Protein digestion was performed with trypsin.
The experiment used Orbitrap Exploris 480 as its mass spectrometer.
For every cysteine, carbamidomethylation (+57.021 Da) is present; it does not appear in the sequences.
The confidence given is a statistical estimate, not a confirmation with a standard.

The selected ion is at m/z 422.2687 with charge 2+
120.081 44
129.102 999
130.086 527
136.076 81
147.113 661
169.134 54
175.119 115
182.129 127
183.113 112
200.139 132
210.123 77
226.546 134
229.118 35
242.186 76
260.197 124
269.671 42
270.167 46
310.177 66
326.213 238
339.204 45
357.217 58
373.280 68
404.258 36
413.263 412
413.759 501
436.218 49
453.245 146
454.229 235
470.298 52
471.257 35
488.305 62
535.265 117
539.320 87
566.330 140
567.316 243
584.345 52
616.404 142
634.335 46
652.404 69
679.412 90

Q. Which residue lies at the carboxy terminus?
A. K = lysine.

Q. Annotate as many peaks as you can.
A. 129.102 (y(1)-H2O) | 130.086 (y(1)-NH3) | 147.113 (y(1)) | 200.139 (a(2)) | 210.123 (b(2)-H2O) | 229.118 (DI internal) | 242.186 (y(2)-H2O) | 260.197 (y(2)) | 339.204 (b(3)-NH3) | 373.280 (y(3)) | 413.263 (p-H2O++) | 413.759 (p-NH3++) | 453.245 (b(4)-H2O) | 454.229 (b(4)-NH3) | 470.298 (y(4)-H2O) | 471.257 (b(4)) | 488.305 (y(4)) | 566.330 (b(5)-H2O) | 567.316 (b(5)-NH3) | 584.345 (b(5)) | 616.404 (y(5)) | 679.412 (b(6)-H2O)

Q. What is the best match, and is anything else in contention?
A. QVKDIIK
Reliability: firm